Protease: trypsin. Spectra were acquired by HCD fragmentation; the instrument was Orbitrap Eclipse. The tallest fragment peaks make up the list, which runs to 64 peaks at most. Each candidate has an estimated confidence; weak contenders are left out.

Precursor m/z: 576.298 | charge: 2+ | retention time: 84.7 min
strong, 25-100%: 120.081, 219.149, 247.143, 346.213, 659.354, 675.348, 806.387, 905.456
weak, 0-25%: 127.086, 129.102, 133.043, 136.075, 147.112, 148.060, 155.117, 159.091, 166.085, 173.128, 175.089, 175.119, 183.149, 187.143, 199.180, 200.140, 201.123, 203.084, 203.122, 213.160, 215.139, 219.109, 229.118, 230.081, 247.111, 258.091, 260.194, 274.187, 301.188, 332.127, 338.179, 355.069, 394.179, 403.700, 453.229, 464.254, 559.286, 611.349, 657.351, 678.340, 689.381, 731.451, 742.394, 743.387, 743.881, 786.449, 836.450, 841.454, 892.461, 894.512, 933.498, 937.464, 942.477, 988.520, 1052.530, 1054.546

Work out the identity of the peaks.
imm(F) 120.08
y1-H2O 129.10
y1 147.11
a2 219.15
b2 247.14
y2 260.19
y6^2 338.18
b3 346.21
y7^2 403.70
y8^2 453.23
y4 464.25
y6-CH4SO 611.35
y6 675.35
y7-CH4SO 742.39
y7 806.39
y8-CH4SO 841.45
y8 905.46
y9-CH4SO 988.52
y9 1052.53

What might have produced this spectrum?
VFVMPNGM[+15.9949]LK
Assignment confidence: confident, 98%

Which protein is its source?
Proteasome activator complex subunit 3 (Psme3, G3HLZ2), residues 101 to 110 (not unique: other genes encoding it, 1).

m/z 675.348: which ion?
m/z 675.348 is labelled y6, which refers to the last 6 residues (PNGMLK), charge 1+.

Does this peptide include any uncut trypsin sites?
No, none.